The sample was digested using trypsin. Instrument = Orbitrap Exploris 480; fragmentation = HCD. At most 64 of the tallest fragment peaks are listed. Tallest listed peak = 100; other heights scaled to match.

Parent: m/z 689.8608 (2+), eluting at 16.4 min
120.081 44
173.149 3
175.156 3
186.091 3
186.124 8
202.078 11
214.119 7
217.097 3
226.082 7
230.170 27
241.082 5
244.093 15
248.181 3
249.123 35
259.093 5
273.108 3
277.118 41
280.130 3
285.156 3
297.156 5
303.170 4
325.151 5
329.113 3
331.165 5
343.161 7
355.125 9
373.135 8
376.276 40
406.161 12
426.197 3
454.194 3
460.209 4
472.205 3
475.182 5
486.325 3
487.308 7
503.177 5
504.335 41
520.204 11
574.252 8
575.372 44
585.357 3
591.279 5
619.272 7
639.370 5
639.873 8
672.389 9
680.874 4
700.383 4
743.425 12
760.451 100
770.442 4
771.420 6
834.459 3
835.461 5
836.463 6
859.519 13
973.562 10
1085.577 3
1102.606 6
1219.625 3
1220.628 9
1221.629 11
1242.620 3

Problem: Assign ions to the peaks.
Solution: 376.276: y1+ +K[TMT6plex]; 504.335: y2+ +Q; 575.372: y3+ +A; 760.451: y5+ +AN; 859.519: y6+ +V; 973.562: y7+ +N; 1102.606: y8+ +E; 277.118: b2+ +FE; 406.161: b3+ +E; 520.204: b4+ +N; 619.272: b5+ +V; 486.325: y2-H2O+; 487.308: y2-NH3+; 672.389: y4-NH3+; 743.425: y5-NH3+; 1085.577: y8-NH3+; 503.177: b4-NH3+; 249.123: a2+; 591.279: a5+; 186.124: int(NV-CO); 214.119: int(NV); 226.082: int(EN-H2O); 241.082: int(EE-H2O); 244.093: int(EN); 259.093: int(EE); 285.156: int(NVA); 325.151: int(ENV-H2O); 343.161: int(ENV); 355.125: int(EEN-H2O); 373.135: int(EEN); 472.205: int(EENV); 120.081: F immonium; 230.170: whole tag

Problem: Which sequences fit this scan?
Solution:
* FEENVANAQK[TMT6plex]	0.99

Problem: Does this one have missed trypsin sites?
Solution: It has none.

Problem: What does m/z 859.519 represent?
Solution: For m/z 859.519, the assignment is y6+: the last 6 residues (VANAQK), charge 1+.